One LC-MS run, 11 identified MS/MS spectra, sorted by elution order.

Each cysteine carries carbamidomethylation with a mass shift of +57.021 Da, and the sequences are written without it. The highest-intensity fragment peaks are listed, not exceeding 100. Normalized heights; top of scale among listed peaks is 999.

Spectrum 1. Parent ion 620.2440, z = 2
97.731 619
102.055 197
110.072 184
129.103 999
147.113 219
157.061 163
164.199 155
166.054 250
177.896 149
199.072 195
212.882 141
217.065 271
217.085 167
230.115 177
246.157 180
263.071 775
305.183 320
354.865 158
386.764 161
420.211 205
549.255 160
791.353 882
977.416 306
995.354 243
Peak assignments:
- 147.113: y1 +K
- 305.183: y3 +GT
- 420.211: y4 +D
- 549.255: y5 +E
- 791.353: y8 +GNA
- 977.416: y10 +GE
- 263.071: b2 +M[+15.9949]D
- 129.103: y1-H2O
- 199.072: b2-CH4SO
- 102.055: imm(E)
Shortlist: {"M[+15.9949]DGEGNAEDGTK": "very strong"}

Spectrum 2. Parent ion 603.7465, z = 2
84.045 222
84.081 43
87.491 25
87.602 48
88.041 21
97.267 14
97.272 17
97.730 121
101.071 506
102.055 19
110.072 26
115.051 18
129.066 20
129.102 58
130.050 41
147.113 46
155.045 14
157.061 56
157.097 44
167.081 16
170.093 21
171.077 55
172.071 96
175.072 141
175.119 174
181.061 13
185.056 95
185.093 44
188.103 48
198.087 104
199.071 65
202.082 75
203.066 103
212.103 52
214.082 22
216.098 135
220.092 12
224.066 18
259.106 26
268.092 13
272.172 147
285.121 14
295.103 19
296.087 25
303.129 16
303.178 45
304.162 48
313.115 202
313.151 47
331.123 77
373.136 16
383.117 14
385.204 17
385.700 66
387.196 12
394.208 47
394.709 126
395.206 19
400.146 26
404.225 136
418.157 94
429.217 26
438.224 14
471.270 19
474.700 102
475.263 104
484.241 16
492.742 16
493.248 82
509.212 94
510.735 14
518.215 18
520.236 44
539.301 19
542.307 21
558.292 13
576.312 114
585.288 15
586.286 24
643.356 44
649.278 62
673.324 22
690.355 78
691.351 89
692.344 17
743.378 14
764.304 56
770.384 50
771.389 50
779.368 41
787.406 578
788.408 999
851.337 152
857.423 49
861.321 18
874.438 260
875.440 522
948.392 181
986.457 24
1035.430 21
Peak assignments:
- 175.119: y1 +R
- 304.162: y2 +E
- 520.236: y4 +SE
- 649.278: y5 +E
- 764.304: y6 +D
- 851.337: y7 +S
- 948.392: y8 +P
- 474.700: y8²⁺
- 1035.430: y9 +S
- 518.215: y9²⁺
- 172.071: b2 +GN
- 259.106: b3 +S
- 509.212: y9-H2O²⁺
- 155.045: b2-NH3
- 84.045: imm(E-H2O)
- 88.041: imm(D)
- 102.055: imm(E)
Shortlist: {"GNSPSDESEER": "strong"}
Probably mixed in: DSQSPNTATQR/2 at m/z 602.78, with b2 203.066, y2 303.178, b3 331.123, y3 404.225, b4 418.157, y4 475.263, y5 576.312, y6 690.355, y7 787.406, y8 874.438

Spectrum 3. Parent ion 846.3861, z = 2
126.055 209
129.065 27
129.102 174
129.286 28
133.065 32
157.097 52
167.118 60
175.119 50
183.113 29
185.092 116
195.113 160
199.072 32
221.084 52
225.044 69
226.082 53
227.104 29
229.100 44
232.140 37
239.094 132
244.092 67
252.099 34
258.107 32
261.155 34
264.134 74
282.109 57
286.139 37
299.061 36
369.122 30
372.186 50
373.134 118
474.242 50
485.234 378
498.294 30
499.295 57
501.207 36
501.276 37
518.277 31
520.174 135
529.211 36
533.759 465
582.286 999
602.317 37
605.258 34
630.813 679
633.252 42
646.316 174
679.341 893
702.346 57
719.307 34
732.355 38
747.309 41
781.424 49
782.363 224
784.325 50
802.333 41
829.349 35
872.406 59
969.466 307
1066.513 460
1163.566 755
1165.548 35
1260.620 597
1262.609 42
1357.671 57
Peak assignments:
- 175.119: y1 +R
- 232.140: y2 +G
- 646.316: y6
- 872.406: y8 +PE
- 969.466: y9 +P
- 485.234: y9²⁺
- 1066.513: y10 +P
- 533.759: y10²⁺
- 1163.566: y11 +P
- 582.286: y11²⁺
- 1260.620: y12 +P
- 630.813: y12²⁺
- 1357.671: y13 +P
- 679.341: y13²⁺
- 529.211: b5
- 157.097: int SP-CO
- 167.118: int PP-CO
- 185.092: int SP
- 195.113: int PP
- 227.104: int PE
- 286.139: int PTS
Shortlist: {"SCSPPPPPPEPTSEGR": "very strong"}

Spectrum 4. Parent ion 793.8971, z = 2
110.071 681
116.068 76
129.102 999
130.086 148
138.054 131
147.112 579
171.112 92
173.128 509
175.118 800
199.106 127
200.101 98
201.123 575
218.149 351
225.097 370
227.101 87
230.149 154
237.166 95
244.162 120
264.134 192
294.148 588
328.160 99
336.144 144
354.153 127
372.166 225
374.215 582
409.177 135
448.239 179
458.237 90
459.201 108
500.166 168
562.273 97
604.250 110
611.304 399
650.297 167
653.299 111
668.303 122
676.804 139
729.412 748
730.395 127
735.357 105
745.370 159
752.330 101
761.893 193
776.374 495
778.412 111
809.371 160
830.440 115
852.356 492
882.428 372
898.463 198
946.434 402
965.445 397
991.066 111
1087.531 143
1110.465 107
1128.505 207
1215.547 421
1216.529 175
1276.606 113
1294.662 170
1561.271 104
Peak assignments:
- 147.112: y1 +K
- 294.148: y2 +M[+15.9949]
- 409.177: y3 +D
- 809.371: y7
- 946.434: y8 +H
- 201.123: b2 +TV
- 778.412: b7
- 129.102: y1-H2O
- 130.086: y1-NH3
- 230.149: y2-CH4SO
- 745.370: y7-CH4SO
- 882.428: y8-CH4SO
- 1276.606: b12-NH3
- 173.128: a2
- 244.162: a3
- 761.893: parent-CH4SO²⁺
- 328.160: int AQQ
- 110.071: imm(H)
Shortlist: {"TVAQQIHGTEIDM[+15.9949]K": "strong"}

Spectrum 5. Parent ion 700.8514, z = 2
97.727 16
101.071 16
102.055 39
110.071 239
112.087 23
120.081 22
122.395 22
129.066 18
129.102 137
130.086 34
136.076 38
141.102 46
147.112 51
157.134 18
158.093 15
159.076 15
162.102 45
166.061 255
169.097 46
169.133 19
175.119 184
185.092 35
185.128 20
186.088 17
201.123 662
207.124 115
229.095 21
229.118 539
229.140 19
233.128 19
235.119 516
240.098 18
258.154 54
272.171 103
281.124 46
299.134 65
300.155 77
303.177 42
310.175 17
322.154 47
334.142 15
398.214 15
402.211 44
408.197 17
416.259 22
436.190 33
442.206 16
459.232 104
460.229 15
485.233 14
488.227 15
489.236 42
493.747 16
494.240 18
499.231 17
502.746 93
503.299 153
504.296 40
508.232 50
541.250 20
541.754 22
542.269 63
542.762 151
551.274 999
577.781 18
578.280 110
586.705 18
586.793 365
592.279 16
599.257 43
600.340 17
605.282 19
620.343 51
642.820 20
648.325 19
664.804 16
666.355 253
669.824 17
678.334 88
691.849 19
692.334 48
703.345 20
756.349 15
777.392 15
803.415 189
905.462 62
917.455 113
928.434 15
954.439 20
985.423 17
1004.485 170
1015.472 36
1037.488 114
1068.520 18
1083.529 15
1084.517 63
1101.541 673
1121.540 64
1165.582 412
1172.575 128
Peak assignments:
- 175.119: y1 +R
- 303.177: y2 +Q
- 416.259: y3 +L
- 503.299: y4 +S
- 666.355: y5 +Y
- 803.415: y6 +H
- 402.211: y6²⁺
- 917.455: y7 +N
- 459.232: y7²⁺
- 1004.485: y8 +S
- 502.746: y8²⁺
- 1101.541: y9 +P
- 551.274: y9²⁺
- 1172.575: y10 +A
- 586.793: y10²⁺
- 229.118: b2 +DI
- 300.155: b3 +A
- 158.093: y1-NH3
- 493.747: y8-H2O²⁺
- 494.240: y8-NH3²⁺
- 1083.529: y9-H2O
- 1084.517: y9-NH3
- 542.269: y9-H2O²⁺
- 542.762: y9-NH3²⁺
- 577.781: y10-H2O²⁺
- 578.280: y10-NH3²⁺
- 541.250: b10-NH3²⁺
- 605.282: b11-NH3²⁺
- 201.123: a2
- 691.849: parent-H2O²⁺
- 692.334: parent-NH3²⁺
- 141.102: int AP-CO
- 157.134: int IA-CO
- 169.097: int AP
- 185.092: int PS
- 185.128: int IA
- 281.124: int PSN-H2O
- 299.134: int PSN
- 436.190: int PSNH
- 599.257: int PSNHY
- 101.071: imm(Q)
- 110.071: imm(H)
- 112.087: imm(R-NH3)
- 136.076: imm(Y)
- 541.754: b10-NH3²⁺ 13C
Shortlist: {"DIAPSNHYSLQR": "very strong"}

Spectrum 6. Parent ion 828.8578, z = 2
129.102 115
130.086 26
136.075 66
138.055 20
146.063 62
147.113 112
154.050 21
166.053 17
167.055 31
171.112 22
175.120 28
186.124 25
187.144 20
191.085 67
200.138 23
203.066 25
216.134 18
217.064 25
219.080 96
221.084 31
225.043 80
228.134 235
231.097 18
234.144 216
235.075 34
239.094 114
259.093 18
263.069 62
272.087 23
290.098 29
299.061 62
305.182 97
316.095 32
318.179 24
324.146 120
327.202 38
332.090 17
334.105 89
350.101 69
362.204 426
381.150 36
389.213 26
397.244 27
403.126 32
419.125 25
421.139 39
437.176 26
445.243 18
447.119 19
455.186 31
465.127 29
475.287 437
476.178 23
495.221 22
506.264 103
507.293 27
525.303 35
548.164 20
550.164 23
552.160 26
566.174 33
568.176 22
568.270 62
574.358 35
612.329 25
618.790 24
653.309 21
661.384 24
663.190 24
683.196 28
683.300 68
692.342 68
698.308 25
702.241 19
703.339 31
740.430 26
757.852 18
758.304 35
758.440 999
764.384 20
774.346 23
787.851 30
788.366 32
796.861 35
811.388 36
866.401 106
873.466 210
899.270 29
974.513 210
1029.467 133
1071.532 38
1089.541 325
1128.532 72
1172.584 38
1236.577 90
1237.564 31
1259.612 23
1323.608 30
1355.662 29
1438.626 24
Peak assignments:
- 147.113: y1 +K
- 234.144: y2 +S
- 305.182: y3 +A
- 362.204: y4 +G
- 475.287: y5 +L
- 574.358: y6 +V
- 661.384: y7 +S
- 758.440: y8 +P
- 873.466: y9 +D
- 974.513: y10 +T
- 1089.541: y11 +D
- 1236.577: y12 +M[+15.9949]
- 618.790: y12²⁺
- 1323.608: y13 +S
- 1438.626: y14 +D
- 219.080: b2 +MS
- 334.105: b3 +D
- 421.139: b4 +S
- 568.176: b5 +M[+15.9949]
- 683.196: b6 +D
- 899.270: b8 +TD
- 129.102: y1-H2O
- 130.086: y1-NH3
- 216.134: y2-H2O
- 740.430: y8-H2O
- 1071.532: y11-H2O
- 1172.584: y12-CH4SO
- 1259.612: y13-CH4SO
- 653.309: y13-H2O²⁺
- 316.095: b3-H2O
- 403.126: b4-H2O
- 550.164: b5-H2O
- 191.085: a2
- 796.861: parent-CH4SO²⁺
- 171.112: int LG
- 203.066: int SD
- 217.064: int SM[+15.9949]-H2O
- 235.075: int SM[+15.9949]
- 263.069: int M[+15.9949]D
- 272.087: int SDS-H2O
- 290.098: int SDS
- 332.090: int DSM[+15.9949]-H2O
- 350.101: int DSM[+15.9949]
- 397.244: int PSVL
- 465.127: int DSM[+15.9949]D
- 525.303: int PSVLGA
Shortlist: {"MSDSM[+15.9949]DTDPSVLGASK": "very strong"}

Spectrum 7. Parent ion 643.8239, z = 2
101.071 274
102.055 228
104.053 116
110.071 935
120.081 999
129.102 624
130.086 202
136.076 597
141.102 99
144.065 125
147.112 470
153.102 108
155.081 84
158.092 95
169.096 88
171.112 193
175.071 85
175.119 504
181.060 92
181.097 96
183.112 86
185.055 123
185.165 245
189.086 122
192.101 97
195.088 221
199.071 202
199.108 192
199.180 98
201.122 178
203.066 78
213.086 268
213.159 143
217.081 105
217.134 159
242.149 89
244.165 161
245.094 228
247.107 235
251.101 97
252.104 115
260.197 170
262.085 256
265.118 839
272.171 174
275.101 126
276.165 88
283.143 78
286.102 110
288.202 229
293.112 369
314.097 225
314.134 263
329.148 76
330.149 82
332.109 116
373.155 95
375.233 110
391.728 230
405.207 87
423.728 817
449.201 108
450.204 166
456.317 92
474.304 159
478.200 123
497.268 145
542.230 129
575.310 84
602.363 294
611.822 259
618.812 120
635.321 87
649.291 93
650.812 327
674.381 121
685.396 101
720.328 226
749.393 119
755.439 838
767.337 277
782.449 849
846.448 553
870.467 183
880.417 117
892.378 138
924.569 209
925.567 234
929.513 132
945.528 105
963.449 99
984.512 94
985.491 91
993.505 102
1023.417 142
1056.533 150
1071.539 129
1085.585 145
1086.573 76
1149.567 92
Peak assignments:
- 175.119: y1 +R
- 276.165: y2 +T
- 375.233: y3 +V
- 474.304: y4 +V
- 602.363: y5 +Q
- 749.393: y6 +M[+15.9949]
- 846.448: y7 +P
- 423.728: y7²⁺
- 993.505: y8 +F
- 497.268: y8²⁺
- 293.112: b2 +EY
- 158.092: y1-NH3
- 685.396: y6-CH4SO
- 782.449: y7-CH4SO
- 391.728: y7-CH4SO²⁺
- 929.513: y8-CH4SO
- 275.101: b2-H2O
- 102.055: a1
- 265.118: a2
- 373.155: int PM[+15.9949]Q
- 101.071: imm(Q)
- 104.053: imm(M)
- 120.081: imm(F)
- 136.076: imm(Y)
Shortlist: {"EYFPM[+15.9949]QVVTR with an M+1 precursor": "strong"}
Probably mixed in: YTMGDAPDFDR/2 at m/z 644.27, with y5 649.291, y6 720.328, y8 892.378, y9 1023.417

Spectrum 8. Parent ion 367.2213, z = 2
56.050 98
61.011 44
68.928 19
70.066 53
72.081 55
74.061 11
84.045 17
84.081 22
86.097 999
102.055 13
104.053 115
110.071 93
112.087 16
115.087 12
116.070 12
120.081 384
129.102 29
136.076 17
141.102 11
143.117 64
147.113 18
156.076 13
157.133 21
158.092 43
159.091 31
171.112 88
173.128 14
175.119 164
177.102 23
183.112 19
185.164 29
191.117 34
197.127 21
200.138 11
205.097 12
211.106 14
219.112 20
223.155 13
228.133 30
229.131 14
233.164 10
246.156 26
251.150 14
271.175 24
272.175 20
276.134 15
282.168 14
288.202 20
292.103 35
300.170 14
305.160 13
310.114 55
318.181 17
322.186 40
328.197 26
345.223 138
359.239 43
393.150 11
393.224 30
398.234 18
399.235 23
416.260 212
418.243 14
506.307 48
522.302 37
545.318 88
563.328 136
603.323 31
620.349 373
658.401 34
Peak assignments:
- 175.119: y1 +R
- 288.202: y2 +L
- 345.223: y3 +G
- 416.260: y4 +A
- 563.328: y5 +F
- 282.168: y5²⁺
- 620.349: y6 +G
- 171.112: b2 +LG
- 318.181: b3 +F
- 158.092: y1-NH3
- 271.175: y2-NH3
- 328.197: y3-NH3
- 399.235: y4-NH3
- 603.323: y6-NH3
- 300.170: b3-H2O
- 143.117: a2
- 177.102: int GF-CO
- 191.117: int FA-CO
- 205.097: int GF
- 219.112: int FA
- 276.134: int GFA
- 86.097: imm(L/I)
- 112.087: imm(R-NH3)
- 120.081: imm(F)
Shortlist: {"LGFAGLR": "very strong"}

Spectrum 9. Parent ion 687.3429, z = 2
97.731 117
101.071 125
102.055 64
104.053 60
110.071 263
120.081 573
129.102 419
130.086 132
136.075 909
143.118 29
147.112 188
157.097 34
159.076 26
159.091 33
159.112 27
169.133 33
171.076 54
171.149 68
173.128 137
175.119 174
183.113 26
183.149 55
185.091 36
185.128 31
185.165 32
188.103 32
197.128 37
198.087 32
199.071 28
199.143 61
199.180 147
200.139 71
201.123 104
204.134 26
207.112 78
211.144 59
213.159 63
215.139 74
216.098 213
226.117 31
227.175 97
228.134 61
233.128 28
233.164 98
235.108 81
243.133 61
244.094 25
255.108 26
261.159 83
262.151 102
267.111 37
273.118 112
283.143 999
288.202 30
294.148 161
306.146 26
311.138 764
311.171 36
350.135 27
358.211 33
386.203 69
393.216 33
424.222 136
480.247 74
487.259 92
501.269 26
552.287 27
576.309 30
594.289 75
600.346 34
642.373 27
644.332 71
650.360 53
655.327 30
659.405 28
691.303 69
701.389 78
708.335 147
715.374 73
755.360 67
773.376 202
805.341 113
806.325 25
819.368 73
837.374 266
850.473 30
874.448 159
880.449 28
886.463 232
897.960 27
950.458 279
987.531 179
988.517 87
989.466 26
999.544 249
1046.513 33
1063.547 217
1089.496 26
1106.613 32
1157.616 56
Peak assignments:
- 147.112: y1 +K
- 294.148: y2 +M[+15.9949]
- 393.216: y3 +V
- 480.247: y4 +S
- 594.289: y5 +N
- 708.335: y6 +N
- 837.374: y7 +E
- 950.458: y8 +L
- 1063.547: y9 +L
- 311.138: b2 +YF
- 424.222: b3 +L
- 129.102: y1-H2O
- 130.086: y1-NH3
- 644.332: y6-CH4SO
- 691.303: y6-NH3
- 773.376: y7-CH4SO
- 819.368: y7-H2O
- 886.463: y8-CH4SO
- 999.544: y9-CH4SO
- 1046.513: y9-NH3
- 283.143: a2
- 199.180: int LL-CO
- 215.139: int LE-CO
- 216.098: int EN-CO
- 227.175: int LL
- 233.164: int FL-CO
- 243.133: int LE
- 244.094: int EN
- 261.159: int FL
- 102.055: imm(E)
- 104.053: imm(M)
- 120.081: imm(F)
- 136.075: imm(Y)
Shortlist: {"YFLLENNSVM[+15.9949]K": "very strong"}

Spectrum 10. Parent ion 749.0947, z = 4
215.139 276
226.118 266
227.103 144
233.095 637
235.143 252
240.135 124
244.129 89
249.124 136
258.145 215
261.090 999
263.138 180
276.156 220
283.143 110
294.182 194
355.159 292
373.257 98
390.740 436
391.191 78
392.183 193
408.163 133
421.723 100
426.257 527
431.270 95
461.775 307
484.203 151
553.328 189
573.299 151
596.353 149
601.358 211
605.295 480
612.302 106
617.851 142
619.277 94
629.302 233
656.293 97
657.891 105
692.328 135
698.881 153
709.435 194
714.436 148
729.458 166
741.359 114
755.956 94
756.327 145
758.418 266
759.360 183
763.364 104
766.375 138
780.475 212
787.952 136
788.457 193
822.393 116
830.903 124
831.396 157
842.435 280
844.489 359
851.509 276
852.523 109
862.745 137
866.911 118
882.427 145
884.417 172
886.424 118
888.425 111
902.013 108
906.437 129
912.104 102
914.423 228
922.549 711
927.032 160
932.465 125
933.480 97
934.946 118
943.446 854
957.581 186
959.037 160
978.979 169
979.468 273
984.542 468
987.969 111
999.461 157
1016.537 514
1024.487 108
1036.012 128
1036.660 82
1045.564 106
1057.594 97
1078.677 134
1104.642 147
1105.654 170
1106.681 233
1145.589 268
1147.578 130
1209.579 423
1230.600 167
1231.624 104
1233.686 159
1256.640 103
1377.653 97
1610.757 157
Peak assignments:
- 294.182: y2 +FK
- 756.327: y6
- 884.417: y7 +K
- 999.461: y8 +D
- 1209.579: y10 +PL
- 605.295: y10²⁺
- 822.393: y14²⁺
- 914.423: y16²⁺ +PS
- 987.969: y17²⁺ +F
- 862.745: y22³⁺
- 261.090: b2 +ME
- 408.163: b3 +F
- 692.328: y6-CH4SO
- 1145.589: y10-CH4SO
- 573.299: y10-CH4SO²⁺
- 882.427: y16-CH4SO²⁺
- 233.095: a2
Shortlist: {"MEFPEQEKFPSSFAEPLDKGEM[+15.9949]EFK": "strong"}

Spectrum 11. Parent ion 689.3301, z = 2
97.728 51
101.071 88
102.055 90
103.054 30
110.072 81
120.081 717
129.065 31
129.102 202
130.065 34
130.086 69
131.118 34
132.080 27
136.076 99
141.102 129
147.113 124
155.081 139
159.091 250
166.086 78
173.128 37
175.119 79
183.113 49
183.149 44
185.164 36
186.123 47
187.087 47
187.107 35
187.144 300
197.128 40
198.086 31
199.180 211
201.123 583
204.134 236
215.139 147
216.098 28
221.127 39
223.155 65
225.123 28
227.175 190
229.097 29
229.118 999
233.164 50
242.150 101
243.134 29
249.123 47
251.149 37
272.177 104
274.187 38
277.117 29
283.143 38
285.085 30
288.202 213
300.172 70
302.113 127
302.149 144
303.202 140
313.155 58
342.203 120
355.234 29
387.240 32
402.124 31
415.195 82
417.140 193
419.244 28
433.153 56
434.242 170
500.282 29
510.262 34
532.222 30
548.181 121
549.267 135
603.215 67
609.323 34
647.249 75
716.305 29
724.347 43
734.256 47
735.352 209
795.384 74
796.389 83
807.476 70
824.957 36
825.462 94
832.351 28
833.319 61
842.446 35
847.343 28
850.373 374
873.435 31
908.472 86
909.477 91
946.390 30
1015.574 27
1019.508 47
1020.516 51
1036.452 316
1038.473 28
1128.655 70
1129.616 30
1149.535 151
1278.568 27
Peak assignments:
- 147.113: y1 +K
- 204.134: y2 +G
- 303.202: y3 +V
- 434.242: y4 +M
- 549.267: y5 +D
- 735.352: y6 +W
- 850.373: y7 +D
- 1036.452: y8 +W
- 1149.535: y9 +L
- 1278.568: y10 +E
- 229.118: b2 +VE
- 342.203: b3 +L
- 129.102: y1-H2O
- 130.086: y1-NH3
- 186.123: y2-H2O
- 187.107: y2-NH3
- 201.123: a2
- 415.195: int LWD
- 417.140: int DWD
- 433.153: int WDM
- 532.222: int WDMV
- 548.181: int DWDM
- 603.215: int WDWD
- 102.055: imm(E)
- 159.091: imm(W)
Shortlist: {"VELWDWDMVGK": "very strong"}

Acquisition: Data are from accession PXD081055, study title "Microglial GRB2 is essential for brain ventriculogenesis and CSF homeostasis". This sample is of Mus musculus origin. Whole brain lysed in RIPA, reduced, alkylated, chloroform/methanol precipitated, LysC/trypsin digested, C18 desalted; nanoLC (nanoACQUITY C18, 180 min gradient) on Q Exactive Plus, data-dependent top-20 HCD, label-free quantification. For digestion, trypsin was used. MS2 spectra: HCD, acquired on Q Exactive Plus.